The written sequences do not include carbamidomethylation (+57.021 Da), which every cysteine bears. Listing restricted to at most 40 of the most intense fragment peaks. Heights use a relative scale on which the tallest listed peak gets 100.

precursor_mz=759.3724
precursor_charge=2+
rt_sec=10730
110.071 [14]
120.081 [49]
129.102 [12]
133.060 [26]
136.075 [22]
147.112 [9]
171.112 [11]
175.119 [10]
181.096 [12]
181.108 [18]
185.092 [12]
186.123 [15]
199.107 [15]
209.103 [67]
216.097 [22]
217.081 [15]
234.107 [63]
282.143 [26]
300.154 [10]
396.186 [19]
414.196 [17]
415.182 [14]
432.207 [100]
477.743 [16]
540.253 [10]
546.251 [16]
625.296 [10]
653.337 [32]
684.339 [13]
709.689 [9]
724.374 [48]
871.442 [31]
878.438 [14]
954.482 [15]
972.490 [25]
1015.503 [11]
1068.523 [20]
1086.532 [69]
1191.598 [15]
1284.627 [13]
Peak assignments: 110.071 imm H, 120.081 imm F, 133.060 y1, 171.112 int. PT-CO, 181.096 int. PT-H2O, 181.108 a2, 185.092 int. PS, 199.107 int. PT, 209.103 b2, 216.097 y2-H2O, 217.081 y2-NH3, 234.107 y2, 282.143 int. PTT-H2O, 300.154 int. PTT, 414.196 y4-H2O, 415.182 y4-NH3, 432.207 y4, 477.743 b9-H2O²⁺, 540.253 b5, 546.251 y5, 653.337 b6, 684.339 b13-H2O²⁺, 724.374 b7, 871.442 b8, 954.482 b9-H2O, 972.490 b9, 1068.523 b10-H2O, 1086.532 b10, 1284.627 b12
Top hit: HAPSFLAFTNPTTN
ID confidence: very strong
PTMs: none
Elemental formula: C69H100N18O21
Theoretical neutral mass: 1516.7310 Da
Share of listed intensity explained: 84%
Observed mass: 1516.730 Da

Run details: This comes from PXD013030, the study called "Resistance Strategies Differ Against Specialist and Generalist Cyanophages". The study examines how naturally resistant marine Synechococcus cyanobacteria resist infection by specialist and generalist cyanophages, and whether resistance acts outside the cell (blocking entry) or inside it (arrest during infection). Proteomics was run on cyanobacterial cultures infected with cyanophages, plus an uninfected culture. Recorded for this sample: organism: Synechococcus; treatment: cyanophage infection. Enzyme used for proteolysis: trypsin. Instrument and fragmentation method: Q Exactive, HCD.